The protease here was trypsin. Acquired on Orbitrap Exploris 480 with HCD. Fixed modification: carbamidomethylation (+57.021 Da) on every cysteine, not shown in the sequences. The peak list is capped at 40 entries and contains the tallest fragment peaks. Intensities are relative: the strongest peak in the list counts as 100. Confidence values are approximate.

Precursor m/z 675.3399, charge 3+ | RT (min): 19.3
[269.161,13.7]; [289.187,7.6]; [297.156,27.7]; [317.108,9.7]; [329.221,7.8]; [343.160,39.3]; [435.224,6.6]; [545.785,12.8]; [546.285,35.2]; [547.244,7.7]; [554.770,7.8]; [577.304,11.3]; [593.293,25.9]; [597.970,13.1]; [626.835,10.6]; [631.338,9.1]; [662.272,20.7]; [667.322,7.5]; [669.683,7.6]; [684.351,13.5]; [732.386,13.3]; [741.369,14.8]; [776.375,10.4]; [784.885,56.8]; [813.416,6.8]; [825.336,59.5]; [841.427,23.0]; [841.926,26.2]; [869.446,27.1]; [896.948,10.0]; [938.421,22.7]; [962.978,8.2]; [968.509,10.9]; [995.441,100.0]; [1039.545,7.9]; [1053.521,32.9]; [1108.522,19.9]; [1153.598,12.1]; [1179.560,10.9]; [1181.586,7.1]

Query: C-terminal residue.
Lysine (K).

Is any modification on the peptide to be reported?
None to report.

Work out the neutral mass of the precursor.
It is 2022.998 Da, since (m/z − 1.00728) × 3 gives that value.

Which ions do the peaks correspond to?
289.187 y3 +AAK
631.338 y6 +DVQ
732.386 y7 +T
869.446 y8 +H
435.224 y8 2+
968.509 y9 +V
1039.545 y10 +A
1153.598 y11 +N
577.304 y11 2+
626.835 y12 2+ +V
684.351 y13 2+ +D
741.369 y14 2+ +N
784.885 y15 2+ +S
841.427 y16 2+ +L
962.978 y18 2+ +DQ
343.160 b3 +VDQ
776.375 y15-NH3 2+
896.948 y17-NH3 2+
317.108 internal-SND
841.926 y16 2+ isotope

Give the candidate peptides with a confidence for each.
VDQLSNDVNAVHTDVQAAK
Estimated probability: 0.99
Another precursor seems to contribute: ATALGLYDDEAGR [z=2] - y5 547.244, y6 662.272, y7 825.336, y8 938.421, y9 995.441, y10 1108.522, y11 1179.560